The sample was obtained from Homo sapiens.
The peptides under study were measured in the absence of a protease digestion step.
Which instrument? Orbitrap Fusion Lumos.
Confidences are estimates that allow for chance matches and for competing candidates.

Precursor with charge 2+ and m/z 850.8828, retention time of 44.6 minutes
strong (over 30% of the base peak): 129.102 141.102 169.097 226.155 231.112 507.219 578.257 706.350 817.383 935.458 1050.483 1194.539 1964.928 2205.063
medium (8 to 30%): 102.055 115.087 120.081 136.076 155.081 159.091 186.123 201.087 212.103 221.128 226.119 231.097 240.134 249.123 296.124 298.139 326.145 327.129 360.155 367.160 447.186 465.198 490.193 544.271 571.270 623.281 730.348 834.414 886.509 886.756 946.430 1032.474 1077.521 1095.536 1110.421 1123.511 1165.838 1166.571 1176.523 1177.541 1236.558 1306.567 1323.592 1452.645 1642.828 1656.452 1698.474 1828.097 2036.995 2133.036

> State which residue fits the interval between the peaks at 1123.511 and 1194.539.
Gap: 71.028 | Match: alanine (A) | Residue mass: 71.037

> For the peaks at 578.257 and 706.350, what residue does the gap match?
The spacing of 128.093 matches lysine (K), whose residue mass is 128.095.

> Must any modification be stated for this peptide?
None.

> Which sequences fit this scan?
FTESWDTQKAPNNY
Confidence: confident

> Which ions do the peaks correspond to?
296.124 = y2 | 507.219 = y4 | 578.257 = y5 | 706.350 = y6 | 834.414 = y7 | 935.458 = y8 | 1050.483 = y9 | 1236.558 = y10 | 1323.592 = y11 | 1452.645 = y12 | 249.123 = b2 | 465.198 = b4 | 1123.511 = b9 | 1194.539 = b10 | 490.193 = y4-NH3 | 817.383 = y7-NH3 | 1032.474 = y9-H2O | 1306.567 = y11-NH3 | 231.112 = b2-H2O | 360.155 = b3-H2O | 447.186 = b4-H2O | 1176.523 = b10-H2O | 221.128 = a2 | 141.102 = internal AP-CO | 169.097 = internal AP | 212.103 = internal PN | 231.097 = internal TE | 326.145 = internal PNN | 102.055 = immonium E | 120.081 = immonium F | 136.076 = immonium Y | 159.091 = immonium W

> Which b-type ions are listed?
b2, b4, b9 and b10.

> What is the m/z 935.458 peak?
What appears at m/z 935.458 is y8, namely the last 8 residues (TQKAPNNY), charge 1+.